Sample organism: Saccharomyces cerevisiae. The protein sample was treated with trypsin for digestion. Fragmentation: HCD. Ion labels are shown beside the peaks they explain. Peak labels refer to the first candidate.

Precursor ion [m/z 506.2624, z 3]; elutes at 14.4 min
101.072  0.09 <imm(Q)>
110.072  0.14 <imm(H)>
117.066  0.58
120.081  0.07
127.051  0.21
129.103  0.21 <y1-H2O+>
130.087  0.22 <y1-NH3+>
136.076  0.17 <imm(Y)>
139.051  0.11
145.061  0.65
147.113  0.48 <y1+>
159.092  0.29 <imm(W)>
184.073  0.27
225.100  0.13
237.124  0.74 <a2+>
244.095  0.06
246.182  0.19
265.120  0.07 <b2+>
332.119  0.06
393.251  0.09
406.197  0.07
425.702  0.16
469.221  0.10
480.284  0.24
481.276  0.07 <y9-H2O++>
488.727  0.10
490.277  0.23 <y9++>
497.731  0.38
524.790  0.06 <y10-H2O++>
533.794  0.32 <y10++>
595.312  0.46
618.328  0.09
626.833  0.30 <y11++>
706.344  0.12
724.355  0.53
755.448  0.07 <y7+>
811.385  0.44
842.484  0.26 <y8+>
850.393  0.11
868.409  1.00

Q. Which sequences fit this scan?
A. TYWSHSGRPGQLK, 0.99
Likely co-fragmented peptide: GSGSEDSFVK [z=2] - b2+ 145.061, y2+ 246.182, y3+ 393.251, y4+ 480.284, y5+ 595.312, y6+ 724.355, y7+ 811.385, y8+ 868.409